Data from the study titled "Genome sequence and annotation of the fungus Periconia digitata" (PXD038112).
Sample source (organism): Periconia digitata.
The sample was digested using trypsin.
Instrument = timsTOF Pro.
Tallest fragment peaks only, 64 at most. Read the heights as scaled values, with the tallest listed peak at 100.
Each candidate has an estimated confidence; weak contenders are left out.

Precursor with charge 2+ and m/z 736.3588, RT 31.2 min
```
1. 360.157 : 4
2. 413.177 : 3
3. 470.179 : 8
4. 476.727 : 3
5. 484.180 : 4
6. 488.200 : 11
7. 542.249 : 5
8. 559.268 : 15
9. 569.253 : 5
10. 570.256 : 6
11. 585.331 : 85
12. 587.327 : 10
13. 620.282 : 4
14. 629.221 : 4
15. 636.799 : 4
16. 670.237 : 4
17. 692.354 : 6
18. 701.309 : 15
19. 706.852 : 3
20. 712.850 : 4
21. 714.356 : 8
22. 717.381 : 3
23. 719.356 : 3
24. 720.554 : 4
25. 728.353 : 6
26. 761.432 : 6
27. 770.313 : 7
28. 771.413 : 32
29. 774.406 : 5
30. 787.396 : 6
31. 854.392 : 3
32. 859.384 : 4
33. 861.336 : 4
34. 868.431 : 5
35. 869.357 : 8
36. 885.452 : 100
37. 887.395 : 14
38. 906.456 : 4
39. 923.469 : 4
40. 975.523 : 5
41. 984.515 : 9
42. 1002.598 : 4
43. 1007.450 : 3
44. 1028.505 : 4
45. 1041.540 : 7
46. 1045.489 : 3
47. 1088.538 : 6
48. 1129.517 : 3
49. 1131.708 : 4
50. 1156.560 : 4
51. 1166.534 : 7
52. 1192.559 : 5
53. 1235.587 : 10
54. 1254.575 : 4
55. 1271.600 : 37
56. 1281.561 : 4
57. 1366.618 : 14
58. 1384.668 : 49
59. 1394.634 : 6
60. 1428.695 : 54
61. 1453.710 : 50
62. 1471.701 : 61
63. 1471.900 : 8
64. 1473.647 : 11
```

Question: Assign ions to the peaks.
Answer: 585.33 = y5, 771.41 = y6 +W, 885.45 = y7 +N, 984.52 = y8 +V, 1041.54 = y9 +G, 1156.56 = y10 +D, 1271.60 = y11 +D, 488.20 = b5, 701.31 = b7 +VN, 887.40 = b8 +W, 868.43 = y7-17, 1254.58 = y11-17, 470.18 = b5-18, 569.25 = b6-18, 413.18 = WPE internal

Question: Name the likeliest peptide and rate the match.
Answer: TVDDGVNWPELAR
Est. probability: 0.99

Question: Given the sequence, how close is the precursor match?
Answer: Error in ppm: -4.9 (calculated m/z 736.3624).